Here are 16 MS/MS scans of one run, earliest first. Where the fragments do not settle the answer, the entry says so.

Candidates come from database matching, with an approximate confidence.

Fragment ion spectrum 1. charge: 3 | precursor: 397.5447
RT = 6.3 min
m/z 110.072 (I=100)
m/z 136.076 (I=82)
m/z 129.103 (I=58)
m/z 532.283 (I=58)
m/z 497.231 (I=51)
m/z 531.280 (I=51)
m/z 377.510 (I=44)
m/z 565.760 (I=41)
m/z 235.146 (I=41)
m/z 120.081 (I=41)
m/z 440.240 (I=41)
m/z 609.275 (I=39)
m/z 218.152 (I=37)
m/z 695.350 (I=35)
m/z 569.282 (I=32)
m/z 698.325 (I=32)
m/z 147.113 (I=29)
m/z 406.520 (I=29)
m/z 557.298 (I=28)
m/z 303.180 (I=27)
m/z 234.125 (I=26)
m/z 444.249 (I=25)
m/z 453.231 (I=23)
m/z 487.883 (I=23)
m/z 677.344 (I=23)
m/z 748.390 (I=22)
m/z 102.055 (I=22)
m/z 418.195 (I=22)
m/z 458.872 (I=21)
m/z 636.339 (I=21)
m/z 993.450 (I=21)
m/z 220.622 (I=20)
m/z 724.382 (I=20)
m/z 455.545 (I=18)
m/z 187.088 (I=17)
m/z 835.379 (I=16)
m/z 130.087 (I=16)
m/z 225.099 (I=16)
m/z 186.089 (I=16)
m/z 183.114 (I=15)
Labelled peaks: 147.113 (y1 +K); 218.152 (y2 +A); 453.231 (y8(2+)); 129.103 (y1-H2O); 130.087 (y1-NH3); 557.298 (y5-NH3); 102.055 (immonium E); 110.072 (immonium H)
Top candidate: VSVHN[Ammonia-loss]PQEVAK
ID confidence: very weak
Other possibilities: VSVHNPQ[Ammonia-loss]EVAK (very weak)
These differ only in where the modification sits.
Measured neutral mass: 1189.612 Da

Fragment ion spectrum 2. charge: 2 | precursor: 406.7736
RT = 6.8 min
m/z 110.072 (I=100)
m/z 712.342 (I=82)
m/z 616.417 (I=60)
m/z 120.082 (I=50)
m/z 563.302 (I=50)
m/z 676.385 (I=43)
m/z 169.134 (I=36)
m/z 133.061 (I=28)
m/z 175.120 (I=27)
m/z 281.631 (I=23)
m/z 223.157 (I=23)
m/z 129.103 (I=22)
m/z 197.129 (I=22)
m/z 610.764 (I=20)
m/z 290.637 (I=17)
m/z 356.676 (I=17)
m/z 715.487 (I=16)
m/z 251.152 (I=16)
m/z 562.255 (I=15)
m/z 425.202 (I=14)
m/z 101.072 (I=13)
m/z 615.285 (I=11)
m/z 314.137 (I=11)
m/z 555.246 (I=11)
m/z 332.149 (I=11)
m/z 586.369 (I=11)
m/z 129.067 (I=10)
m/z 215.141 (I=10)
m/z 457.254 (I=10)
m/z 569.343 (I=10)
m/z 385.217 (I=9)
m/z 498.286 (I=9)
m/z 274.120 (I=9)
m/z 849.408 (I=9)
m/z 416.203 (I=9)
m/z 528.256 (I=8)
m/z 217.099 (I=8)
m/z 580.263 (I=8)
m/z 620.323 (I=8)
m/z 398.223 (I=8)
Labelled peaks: 175.120 (y1 +R); 616.417 (y5); 715.487 (y6 +V); 197.129 (b2 +PV); 169.134 (a2)
Top candidate: PVTVKLR
ID confidence: strong
Other possibilities: nothing close
Calculated monoisotopic mass: 811.5280 Da
Precursor mass error: +5.7 ppm
Measured neutral mass: 811.533 Da
Order not shown by the fragments: T3-L6

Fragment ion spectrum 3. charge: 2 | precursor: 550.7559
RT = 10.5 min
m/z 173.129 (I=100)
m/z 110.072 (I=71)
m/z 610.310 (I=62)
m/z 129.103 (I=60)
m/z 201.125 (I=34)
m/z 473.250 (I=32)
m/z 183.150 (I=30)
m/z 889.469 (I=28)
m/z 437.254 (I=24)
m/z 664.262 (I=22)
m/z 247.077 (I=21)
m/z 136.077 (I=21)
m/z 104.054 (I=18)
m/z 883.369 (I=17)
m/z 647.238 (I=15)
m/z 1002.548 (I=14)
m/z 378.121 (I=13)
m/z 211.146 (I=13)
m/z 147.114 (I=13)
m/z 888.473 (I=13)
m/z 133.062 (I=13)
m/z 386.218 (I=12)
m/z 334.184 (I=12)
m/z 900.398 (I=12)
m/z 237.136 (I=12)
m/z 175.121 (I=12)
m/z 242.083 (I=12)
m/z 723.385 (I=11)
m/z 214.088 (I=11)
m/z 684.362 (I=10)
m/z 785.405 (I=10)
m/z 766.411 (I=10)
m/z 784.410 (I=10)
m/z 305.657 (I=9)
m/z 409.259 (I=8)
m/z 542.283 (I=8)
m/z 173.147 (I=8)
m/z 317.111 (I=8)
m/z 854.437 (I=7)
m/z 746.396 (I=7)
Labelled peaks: 175.121 (y1 +R); 386.218 (y3 +PN); 473.250 (y4 +S); 610.310 (y5 +H); 305.657 (y5(2+)); 854.437 (y7 +MI); 247.077 (b2 +MD); 378.121 (b3 +M); 104.054 (immonium M); 110.072 (immonium H)
Top candidate: MDMIHSPNR
ID confidence: very strong
Other possibilities: nothing close
Calculated monoisotopic mass: 1099.4903 Da
Precursor mass error: +6.3 ppm
Measured neutral mass: 1099.497 Da
Order not shown by the fragments: M1-D2, P7-N8

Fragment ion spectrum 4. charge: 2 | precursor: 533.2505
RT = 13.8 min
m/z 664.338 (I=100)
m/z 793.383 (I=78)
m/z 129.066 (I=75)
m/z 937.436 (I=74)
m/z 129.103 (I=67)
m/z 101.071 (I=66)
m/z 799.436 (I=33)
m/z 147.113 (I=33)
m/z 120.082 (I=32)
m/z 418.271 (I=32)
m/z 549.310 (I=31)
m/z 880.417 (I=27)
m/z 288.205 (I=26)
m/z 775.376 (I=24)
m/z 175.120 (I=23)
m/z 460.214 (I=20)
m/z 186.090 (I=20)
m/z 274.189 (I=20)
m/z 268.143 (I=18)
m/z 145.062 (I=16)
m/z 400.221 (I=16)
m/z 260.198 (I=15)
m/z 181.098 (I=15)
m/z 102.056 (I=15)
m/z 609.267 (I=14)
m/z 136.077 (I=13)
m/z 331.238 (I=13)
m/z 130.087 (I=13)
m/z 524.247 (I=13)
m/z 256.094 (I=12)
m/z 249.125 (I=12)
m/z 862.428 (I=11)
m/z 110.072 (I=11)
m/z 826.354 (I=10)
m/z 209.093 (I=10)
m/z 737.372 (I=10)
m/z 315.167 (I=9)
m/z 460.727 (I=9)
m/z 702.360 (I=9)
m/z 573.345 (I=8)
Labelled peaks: 147.113 (y1 +K); 260.198 (y2 +L); 331.238 (y3 +A); 418.271 (y4 +S); 549.310 (y5 +M); 664.338 (y6 +N[Deamidated]); 793.383 (y7 +E); 880.417 (y8 +S); 937.436 (y9 +G); 129.066 (b2 +GA); 186.090 (b3 +G); 129.103 (y1-H2O); 130.087 (y1-NH3); 775.376 (y7-H2O); 460.214 (y9-H2O(2+)); 101.071 (a2); 524.247 (prec-H2O(2+)); 145.062 (GS internal); 102.056 (immonium E)
Top candidate: GAGSEN[Deamidated]MSALK
ID confidence: very strong
Other possibilities: nothing close
Calculated monoisotopic mass: 1064.4808 Da
Precursor mass error: +5.3 ppm
Measured neutral mass: 1064.486 Da
Order not shown by the fragments: G1-A2

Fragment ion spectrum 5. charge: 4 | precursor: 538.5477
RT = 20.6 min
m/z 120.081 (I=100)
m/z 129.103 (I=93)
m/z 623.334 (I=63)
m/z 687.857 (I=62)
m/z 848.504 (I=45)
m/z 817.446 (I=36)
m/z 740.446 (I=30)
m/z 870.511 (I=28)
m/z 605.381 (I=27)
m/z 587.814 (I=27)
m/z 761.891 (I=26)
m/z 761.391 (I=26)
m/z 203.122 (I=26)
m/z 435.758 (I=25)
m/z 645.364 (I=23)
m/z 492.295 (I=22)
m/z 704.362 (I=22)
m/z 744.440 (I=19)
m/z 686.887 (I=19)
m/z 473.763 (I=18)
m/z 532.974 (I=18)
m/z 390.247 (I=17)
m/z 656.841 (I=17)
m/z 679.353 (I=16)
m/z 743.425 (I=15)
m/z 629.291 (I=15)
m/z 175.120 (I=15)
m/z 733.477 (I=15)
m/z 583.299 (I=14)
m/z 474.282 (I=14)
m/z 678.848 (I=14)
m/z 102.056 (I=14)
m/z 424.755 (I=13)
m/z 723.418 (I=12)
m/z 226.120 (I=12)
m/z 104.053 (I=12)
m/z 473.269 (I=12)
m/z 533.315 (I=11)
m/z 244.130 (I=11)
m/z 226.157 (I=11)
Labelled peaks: 175.120 (y1 +R); 740.446 (y7); 583.299 (b11(2+)); 656.841 (b12(2+) +F); 723.418 (y7-NH3); 102.056 (immonium E); 120.081 (immonium F)
Top candidate: LDKPSRPQGEGFVGQT[Dehydrated]ALLR
ID confidence: very weak
Other possibilities: nothing close
Measured neutral mass: 2150.162 Da

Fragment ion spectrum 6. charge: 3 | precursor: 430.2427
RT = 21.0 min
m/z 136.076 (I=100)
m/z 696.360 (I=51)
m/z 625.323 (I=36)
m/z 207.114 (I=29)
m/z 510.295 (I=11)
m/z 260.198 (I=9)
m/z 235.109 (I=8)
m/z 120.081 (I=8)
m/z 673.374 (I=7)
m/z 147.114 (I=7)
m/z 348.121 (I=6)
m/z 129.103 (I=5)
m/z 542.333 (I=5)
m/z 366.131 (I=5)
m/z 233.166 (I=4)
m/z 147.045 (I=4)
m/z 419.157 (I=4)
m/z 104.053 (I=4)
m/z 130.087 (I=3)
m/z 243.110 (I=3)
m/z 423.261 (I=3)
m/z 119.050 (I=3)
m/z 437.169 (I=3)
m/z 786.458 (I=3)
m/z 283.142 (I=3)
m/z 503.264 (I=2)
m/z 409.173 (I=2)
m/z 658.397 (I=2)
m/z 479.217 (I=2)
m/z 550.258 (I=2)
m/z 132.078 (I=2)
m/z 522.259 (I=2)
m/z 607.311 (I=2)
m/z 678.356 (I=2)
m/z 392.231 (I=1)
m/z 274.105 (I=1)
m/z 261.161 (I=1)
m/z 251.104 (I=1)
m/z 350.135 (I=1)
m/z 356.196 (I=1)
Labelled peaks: 147.114 (y1 +K); 542.333 (y5); 673.374 (y6 +M); 786.458 (y7 +I); 261.161 (b2 +FI); 503.264 (b4 +NQ); 129.103 (y1-H2O); 130.087 (y1-NH3); 233.166 (a2); 104.053 (immonium M); 120.081 (immonium F)
Top candidate: FINQIMLD[Dehydrated]GKK
ID confidence: weak
Other possibilities: nothing close
Measured neutral mass: 1287.706 Da

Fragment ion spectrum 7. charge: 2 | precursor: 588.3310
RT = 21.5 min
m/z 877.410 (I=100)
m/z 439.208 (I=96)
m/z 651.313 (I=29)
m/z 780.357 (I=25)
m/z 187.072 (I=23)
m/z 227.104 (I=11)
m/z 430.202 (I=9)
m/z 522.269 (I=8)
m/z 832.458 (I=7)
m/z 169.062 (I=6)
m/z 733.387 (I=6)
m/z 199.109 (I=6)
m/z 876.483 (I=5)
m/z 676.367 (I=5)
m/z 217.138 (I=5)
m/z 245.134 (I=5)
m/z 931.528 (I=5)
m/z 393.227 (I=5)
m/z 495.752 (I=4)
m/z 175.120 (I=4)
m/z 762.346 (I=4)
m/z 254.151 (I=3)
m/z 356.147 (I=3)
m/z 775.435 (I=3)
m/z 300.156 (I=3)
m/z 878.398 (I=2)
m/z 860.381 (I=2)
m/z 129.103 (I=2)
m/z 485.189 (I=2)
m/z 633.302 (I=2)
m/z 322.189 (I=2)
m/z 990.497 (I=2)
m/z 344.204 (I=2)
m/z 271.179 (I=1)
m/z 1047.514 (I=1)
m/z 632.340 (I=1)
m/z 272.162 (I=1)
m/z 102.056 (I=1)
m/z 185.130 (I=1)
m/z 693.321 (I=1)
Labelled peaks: 175.120 (y1 +R); 632.340 (y5); 733.387 (y6 +T); 832.458 (y7 +V); 931.528 (y8 +V); 245.134 (b2 +ML); 344.204 (b3 +V); 271.179 (y2-NH3); 217.138 (a2); 102.056 (immonium E)
Top candidate: MLVVTTENIR
ID confidence: strong
Other possibilities: nothing close
Calculated monoisotopic mass: 1174.6380 Da
Precursor mass error: +8.0 ppm
Measured neutral mass: 1174.647 Da
Order not shown by the fragments: M1-L2, T6-I9

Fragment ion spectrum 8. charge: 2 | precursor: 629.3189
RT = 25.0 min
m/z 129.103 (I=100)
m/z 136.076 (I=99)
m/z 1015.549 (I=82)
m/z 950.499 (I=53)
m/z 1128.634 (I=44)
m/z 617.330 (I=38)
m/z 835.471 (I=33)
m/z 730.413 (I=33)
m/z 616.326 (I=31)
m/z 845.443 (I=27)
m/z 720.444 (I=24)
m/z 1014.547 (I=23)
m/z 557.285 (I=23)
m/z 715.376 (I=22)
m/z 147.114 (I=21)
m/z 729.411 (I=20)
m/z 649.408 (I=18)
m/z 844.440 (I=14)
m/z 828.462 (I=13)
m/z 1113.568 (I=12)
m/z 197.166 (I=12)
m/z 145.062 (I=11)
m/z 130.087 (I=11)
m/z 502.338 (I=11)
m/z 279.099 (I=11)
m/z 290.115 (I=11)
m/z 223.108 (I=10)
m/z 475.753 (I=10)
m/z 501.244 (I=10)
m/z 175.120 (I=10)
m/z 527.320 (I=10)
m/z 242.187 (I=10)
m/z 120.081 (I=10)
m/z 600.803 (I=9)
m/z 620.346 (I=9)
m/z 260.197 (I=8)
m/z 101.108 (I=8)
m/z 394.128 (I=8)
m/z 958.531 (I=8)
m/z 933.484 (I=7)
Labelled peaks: 147.114 (y1 +K); 260.197 (y2 +L); 502.338 (y4 +NK); 649.408 (y5 +F); 720.444 (y6 +A); 835.471 (y7 +D); 950.499 (y8 +D); 475.753 (y8(2+)); 1113.568 (y9 +Y); 557.285 (y9(2+)); 600.803 (y10(2+) +S); 145.062 (b2 +GS); 129.103 (y1-H2O); 130.087 (y1-NH3); 242.187 (y2-H2O); 290.115 (b3-H2O); 279.099 (YD internal); 394.128 (YDD internal); 101.108 (immonium K); 120.081 (immonium F); 136.076 (immonium Y)
Top candidate: GSYDDAFNKLK
ID confidence: strong
Other possibilities: nothing close
Calculated monoisotopic mass: 1256.6037 Da
Precursor mass error: +15.5 ppm
Measured neutral mass: 1256.623 Da
Order not shown by the fragments: N8-K9

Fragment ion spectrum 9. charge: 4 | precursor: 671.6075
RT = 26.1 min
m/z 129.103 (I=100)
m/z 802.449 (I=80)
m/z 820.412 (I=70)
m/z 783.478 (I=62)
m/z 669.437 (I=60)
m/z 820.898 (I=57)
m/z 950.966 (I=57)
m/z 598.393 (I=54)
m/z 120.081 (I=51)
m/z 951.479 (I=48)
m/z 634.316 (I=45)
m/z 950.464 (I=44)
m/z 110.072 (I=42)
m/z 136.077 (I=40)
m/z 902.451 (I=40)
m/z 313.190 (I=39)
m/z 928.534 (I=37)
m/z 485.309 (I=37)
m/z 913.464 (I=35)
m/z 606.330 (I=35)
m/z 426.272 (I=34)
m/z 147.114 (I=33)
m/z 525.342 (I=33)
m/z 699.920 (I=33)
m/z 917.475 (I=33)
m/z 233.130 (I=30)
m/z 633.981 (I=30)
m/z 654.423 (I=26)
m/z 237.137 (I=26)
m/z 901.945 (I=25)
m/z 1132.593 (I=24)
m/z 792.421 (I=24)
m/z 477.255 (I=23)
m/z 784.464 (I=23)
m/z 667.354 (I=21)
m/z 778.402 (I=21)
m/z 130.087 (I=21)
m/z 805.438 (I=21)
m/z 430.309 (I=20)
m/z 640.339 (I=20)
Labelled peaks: 147.114 (y1 +K); 606.330 (y6); 802.449 (y8 +PV); 917.475 (y9 +D); 1132.593 (y11 +SK); 640.339 (y12(2+) +F); 820.412 (y16(2+)); 901.945 (y17(2+) +Y); 950.464 (y18(2+) +P); 633.981 (y18(3+)); 485.309 (b5); 598.393 (b6 +L); 669.437 (b7 +A); 783.478 (b8 +N); 129.103 (y1-H2O); 130.087 (y1-NH3); 120.081 (immonium F); 136.077 (immonium Y); 634.316 (y18(3+) isotope); 902.451 (y17(2+) isotope); 950.966 (y18(2+) isotope)
Top candidate: KVVSALANPYSSADFSKDPVGTGPFK isolated at M+1
ID confidence: strong
Other possibilities: nothing close
Calculated monoisotopic mass: 2681.3701 Da
Measured neutral mass: 2682.401 Da (M+1 peak)
Order not shown by the fragments: K1-A5, S11-D14, S16-K17, P19-V20, G21-F25

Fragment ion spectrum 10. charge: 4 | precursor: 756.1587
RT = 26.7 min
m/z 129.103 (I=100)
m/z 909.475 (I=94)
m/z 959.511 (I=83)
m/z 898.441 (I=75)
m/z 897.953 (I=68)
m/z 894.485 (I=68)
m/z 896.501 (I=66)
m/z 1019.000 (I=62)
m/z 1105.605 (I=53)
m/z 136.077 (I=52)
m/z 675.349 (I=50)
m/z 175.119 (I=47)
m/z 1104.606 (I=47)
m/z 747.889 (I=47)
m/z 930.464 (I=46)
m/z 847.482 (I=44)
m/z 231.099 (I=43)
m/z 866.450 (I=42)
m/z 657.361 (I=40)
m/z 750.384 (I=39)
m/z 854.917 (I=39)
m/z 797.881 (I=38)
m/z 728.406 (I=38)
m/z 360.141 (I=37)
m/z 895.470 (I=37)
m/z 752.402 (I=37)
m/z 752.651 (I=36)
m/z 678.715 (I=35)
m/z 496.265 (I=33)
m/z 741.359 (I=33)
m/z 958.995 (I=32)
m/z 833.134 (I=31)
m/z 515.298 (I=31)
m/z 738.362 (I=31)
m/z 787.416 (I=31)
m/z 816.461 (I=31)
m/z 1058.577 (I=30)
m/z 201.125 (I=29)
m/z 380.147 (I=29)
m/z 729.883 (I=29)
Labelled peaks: 175.119 (y1 +R); 959.511 (y7); 1058.577 (y8 +V); 729.883 (y12(2+)); 909.475 (y16(2+)); 958.995 (y17(2+) +V); 496.265 (b10(2+)); 1104.606 (b11 +L); 129.103 (a2); 136.077 (immonium Y); 1105.605 (b11 isotope)
Top candidate: GVTTDGHILPLVSSANGTELVYVQEHKR isolated at M+1
ID confidence: strong
Other possibilities: nothing close
Calculated monoisotopic mass: 3019.5727 Da
Measured neutral mass: 3020.606 Da (M+1 peak)
Order not shown by the fragments: G1-P10, S13-N16, G17-L20, Y22-K27

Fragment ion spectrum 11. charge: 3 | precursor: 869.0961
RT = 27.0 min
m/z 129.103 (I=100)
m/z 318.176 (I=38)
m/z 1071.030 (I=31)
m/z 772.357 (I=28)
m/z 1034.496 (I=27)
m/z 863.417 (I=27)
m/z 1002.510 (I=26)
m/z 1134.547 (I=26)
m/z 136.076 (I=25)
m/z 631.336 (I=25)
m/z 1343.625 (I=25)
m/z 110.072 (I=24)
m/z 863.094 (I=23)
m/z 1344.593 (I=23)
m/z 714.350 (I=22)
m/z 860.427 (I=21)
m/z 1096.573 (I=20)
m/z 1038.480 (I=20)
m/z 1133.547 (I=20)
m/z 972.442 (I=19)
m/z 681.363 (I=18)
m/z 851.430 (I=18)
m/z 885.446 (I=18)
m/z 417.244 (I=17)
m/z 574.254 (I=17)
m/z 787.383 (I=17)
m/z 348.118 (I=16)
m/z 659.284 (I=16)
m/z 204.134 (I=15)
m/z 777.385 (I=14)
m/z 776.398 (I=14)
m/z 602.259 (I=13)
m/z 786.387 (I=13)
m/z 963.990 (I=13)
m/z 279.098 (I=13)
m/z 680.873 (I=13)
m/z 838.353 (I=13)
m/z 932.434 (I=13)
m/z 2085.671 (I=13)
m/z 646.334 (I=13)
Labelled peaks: 204.134 (y2 +GK); 318.176 (y3 +N); 417.244 (y4 +V); 1034.496 (y10); 1133.547 (y11 +V); 631.336 (y12(2+) +K); 680.873 (y13(2+) +V); 860.427 (y16(2+) +EDD); 279.098 (b2 +YD); 602.259 (b5 +SVH); 659.284 (b6 +G); 772.357 (b7 +I); 885.446 (b8 +L); 1343.625 (b12); 972.442 (b18(2+)); 129.103 (y1-H2O); 787.383 (y15-NH3(2+)); 348.118 (b3-H2O); 777.385 (b14-NH3(2+)); 863.417 (b16-NH3(2+)); 863.094 (prec-NH3(3+)); 110.072 (immonium H); 136.076 (immonium Y); 1134.547 (y11 isotope)
Top candidate: YDSVHGILEDDVKVDGSNMIVNGK isolated at M+1
ID confidence: very weak
Other possibilities: YDSVHGILEDDVKVDGSN[Deamidated]MIVNGK (very weak)
Either deamidation, or the instrument picked a heavier isotope.
Measured neutral mass: 2604.266 Da (M+1 peak)

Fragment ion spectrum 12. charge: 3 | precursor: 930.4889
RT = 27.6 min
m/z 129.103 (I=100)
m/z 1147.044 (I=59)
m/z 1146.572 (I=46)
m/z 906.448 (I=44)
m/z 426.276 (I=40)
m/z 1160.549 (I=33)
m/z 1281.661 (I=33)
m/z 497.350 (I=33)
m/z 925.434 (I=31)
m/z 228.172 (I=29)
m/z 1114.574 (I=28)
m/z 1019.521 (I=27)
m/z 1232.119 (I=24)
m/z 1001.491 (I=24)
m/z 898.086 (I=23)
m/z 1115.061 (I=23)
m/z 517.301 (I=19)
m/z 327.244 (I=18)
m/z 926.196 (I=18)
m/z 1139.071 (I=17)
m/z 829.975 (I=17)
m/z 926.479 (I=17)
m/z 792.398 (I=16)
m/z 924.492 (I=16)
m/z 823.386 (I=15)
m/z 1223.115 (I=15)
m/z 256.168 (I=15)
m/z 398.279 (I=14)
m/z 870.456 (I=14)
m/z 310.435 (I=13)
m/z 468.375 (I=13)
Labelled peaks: 517.301 (y4); 792.398 (y6 +QM[Oxidation]); 906.448 (y7 +N); 1019.521 (y8 +I); 1146.572 (y19(2+)); 228.172 (b2 +VK); 327.244 (b3 +V); 497.350 (b5 +GL); 129.103 (y1-H2O); 1001.491 (y8-H2O); 1223.115 (y21-NH3(2+)); 924.492 (prec-NH3(3+)); 398.279 (KVGL internal)
Top candidate: VKVGLPWEKDTLMGSQINQM[Oxidation]QLEK isolated at M+1
ID confidence: moderate
Other possibilities: VKVGLPWEKDTLMGSQ[Deamidated]INQM[Oxidation]QLEK (very weak)
Either deamidation, or the instrument picked a heavier isotope.
Measured neutral mass: 2788.445 Da (M+1 peak)

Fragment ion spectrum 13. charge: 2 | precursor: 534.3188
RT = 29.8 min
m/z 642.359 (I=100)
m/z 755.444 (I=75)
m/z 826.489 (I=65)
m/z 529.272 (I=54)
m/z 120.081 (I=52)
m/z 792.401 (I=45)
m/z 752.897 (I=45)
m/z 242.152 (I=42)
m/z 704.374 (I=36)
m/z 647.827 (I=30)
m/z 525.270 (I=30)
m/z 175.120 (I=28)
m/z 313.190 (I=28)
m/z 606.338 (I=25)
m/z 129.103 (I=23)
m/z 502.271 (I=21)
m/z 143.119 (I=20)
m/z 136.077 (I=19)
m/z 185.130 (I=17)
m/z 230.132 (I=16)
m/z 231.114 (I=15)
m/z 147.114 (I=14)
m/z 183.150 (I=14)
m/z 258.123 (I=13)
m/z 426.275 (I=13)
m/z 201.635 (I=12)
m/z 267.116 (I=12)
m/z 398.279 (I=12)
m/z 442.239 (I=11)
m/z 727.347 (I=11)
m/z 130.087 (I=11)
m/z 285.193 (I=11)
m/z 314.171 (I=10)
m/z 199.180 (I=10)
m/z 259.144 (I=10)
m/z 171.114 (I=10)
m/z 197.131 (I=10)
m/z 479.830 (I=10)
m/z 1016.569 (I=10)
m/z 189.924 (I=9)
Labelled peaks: 175.120 (y1 +R); 442.239 (y4 +D[Dehydrated]GL); 529.272 (y5 +S); 642.359 (y6 +L); 755.444 (y7 +L); 826.489 (y8 +A); 242.152 (b3 +AGI); 313.190 (b4 +A); 426.275 (b5 +L); 285.193 (a4); 398.279 (a5); 143.119 (GI-CO internal); 171.114 (GI internal); 185.130 (IA internal)
Top candidate: AGIALLSD[Dehydrated]GLR
ID confidence: moderate
Other possibilities: AGIALLS[Dehydrated]DGLR (very weak)
These differ only in where the modification sits.
Measured neutral mass: 1066.623 Da

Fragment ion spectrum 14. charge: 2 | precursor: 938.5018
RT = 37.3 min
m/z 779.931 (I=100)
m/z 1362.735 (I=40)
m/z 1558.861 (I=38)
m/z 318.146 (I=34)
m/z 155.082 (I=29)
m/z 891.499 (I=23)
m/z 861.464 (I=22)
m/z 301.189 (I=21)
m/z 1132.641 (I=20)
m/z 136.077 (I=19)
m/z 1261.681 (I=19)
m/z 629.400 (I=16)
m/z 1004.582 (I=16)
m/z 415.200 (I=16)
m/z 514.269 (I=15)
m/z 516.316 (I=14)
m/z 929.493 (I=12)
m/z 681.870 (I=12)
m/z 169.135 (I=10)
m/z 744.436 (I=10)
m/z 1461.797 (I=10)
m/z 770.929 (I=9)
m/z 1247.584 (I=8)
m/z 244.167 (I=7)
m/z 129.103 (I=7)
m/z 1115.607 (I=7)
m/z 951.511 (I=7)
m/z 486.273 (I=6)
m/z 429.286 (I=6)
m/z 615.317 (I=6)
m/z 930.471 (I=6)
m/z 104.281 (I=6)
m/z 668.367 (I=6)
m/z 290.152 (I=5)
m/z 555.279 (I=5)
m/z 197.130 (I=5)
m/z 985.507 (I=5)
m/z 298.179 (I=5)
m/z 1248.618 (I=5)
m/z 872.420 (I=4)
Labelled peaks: 244.167 (y2 +PK); 301.189 (y3 +G); 429.286 (y4 +K); 516.316 (y5 +S); 629.400 (y6 +I); 744.436 (y7 +D); 891.499 (y8 +F); 1004.582 (y9 +L); 1132.641 (y10 +Q); 1261.681 (y11 +E); 1362.735 (y12 +T); 681.870 (y12(2+)); 1461.797 (y13 +V); 1558.861 (y14 +P); 779.931 (y14(2+)); 861.464 (y15(2+) +Y); 155.082 (b2 +PG); 318.146 (b3 +Y); 415.200 (b4 +P); 514.269 (b5 +V); 615.317 (b6 +T); 872.420 (b8 +EQ); 985.507 (b9 +L); 129.103 (y1-H2O); 1115.607 (y10-NH3); 770.929 (y14-H2O(2+)); 290.152 (a3); 486.273 (a5); 929.493 (prec-H2O(2+)); 169.135 (PV-CO internal); 197.130 (PV internal); 298.179 (PVT internal); 555.279 (PVTEQ internal); 668.367 (PVTEQL internal); 136.077 (immonium Y)
Top candidate: PGYPVTEQLFDISKGPK
ID confidence: very strong
Other possibilities: nothing close
Calculated monoisotopic mass: 1874.9778 Da
Precursor mass error: +6.0 ppm
Measured neutral mass: 1874.989 Da
Order not shown by the fragments: P1-G2, P16-K17

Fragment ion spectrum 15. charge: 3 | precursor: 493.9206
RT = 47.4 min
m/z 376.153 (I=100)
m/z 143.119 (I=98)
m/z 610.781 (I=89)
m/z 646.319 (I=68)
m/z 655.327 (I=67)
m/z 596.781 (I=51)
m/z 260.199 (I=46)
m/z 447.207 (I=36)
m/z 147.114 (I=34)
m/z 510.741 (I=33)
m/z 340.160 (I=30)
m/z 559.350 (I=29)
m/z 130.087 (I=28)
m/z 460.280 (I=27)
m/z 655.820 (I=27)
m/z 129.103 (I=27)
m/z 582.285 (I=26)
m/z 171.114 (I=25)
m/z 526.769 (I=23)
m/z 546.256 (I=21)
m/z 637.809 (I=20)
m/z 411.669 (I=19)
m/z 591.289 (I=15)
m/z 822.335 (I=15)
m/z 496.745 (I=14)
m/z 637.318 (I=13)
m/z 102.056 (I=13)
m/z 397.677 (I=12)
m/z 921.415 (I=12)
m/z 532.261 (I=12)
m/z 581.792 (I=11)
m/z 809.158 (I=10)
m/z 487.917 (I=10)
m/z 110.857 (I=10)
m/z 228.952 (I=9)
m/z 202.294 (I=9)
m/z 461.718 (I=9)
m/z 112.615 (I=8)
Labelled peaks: 147.114 (y1 +K); 260.199 (y2 +L); 460.280 (y4 +AE); 559.350 (y5 +V); 526.769 (y10(2+)); 655.327 (y12(2+) +EQ); 171.114 (b2 +GI); 822.335 (b8); 921.415 (b9 +V); 129.103 (y1-H2O); 130.087 (y1-NH3); 581.792 (y11-H2O(2+)); 582.285 (y11-NH3(2+)); 646.319 (y12-H2O(2+)); 143.119 (a2); 487.917 (prec-H2O(3+)); 102.056 (immonium E)
Top candidate: GIEQAVDAVVAELK with a calcium ion in place of two protons (+37.947 Da); the site is not settled
ID confidence: strong
Other possibilities: nothing close
Measured neutral mass: 1478.740 Da

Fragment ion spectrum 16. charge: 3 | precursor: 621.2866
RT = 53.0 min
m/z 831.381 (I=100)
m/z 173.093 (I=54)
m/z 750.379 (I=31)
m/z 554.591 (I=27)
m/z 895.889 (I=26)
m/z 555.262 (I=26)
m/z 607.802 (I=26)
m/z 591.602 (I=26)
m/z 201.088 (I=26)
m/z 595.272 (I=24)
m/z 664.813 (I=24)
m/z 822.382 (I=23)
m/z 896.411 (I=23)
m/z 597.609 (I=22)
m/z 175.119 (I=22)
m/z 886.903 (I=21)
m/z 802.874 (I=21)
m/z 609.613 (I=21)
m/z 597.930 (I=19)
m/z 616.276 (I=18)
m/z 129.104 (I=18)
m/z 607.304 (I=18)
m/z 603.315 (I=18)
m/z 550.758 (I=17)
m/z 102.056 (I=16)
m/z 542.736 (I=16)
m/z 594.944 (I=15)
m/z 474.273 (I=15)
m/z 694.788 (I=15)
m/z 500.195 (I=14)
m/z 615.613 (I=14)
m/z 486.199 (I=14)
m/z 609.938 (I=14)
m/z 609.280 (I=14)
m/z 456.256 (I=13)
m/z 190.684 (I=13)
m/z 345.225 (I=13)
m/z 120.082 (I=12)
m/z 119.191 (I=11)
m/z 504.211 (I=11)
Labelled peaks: none
Top candidate: unassigned
Measured neutral mass: 1860.838 Da

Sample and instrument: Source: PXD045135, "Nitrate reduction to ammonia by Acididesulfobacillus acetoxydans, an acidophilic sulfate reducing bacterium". The sample was sourced from Acididesulfobacillus acetoxydans. The sample: strain: DSM 29876; material: cells; medium: anoxic basal medium with glycerol and yeast extract; time: mid-exponential phase; treatment: nitrate as electron acceptor (20 mM nitrate). The protease used was trypsin. Instrument: Orbitrap Exploris 480 (fragmentation by HCD).